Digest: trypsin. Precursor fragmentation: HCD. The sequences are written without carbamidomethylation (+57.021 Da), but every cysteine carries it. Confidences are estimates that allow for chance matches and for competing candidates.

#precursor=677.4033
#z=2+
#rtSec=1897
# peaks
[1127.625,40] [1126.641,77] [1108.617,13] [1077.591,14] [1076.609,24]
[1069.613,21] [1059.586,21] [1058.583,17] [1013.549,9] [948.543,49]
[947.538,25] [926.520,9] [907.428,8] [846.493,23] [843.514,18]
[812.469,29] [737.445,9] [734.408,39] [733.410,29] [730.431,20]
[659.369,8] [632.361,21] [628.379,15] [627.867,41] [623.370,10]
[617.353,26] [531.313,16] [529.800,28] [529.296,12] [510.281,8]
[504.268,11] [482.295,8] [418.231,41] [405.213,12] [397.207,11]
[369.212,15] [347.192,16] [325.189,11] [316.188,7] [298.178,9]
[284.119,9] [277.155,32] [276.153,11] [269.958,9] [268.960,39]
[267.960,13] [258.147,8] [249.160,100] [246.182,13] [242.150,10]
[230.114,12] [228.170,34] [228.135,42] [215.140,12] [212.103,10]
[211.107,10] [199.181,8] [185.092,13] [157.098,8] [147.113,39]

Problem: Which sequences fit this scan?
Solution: VKGPEIIIEEVK 99%

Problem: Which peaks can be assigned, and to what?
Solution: y1 (147.11) | y2 (246.18) | y4 (504.27) | y5 (617.35) | y6 (730.43) | y7 (843.51) | y9 (1069.61) | y10 (1126.64) | y11(2+) (627.87) | b2 (228.17) | b7 (737.45) | b10 (1108.62) | GPEI internal (397.21)

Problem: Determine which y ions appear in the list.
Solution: y1, y2, y4, y5, y6, y7, y9, y10 and y11.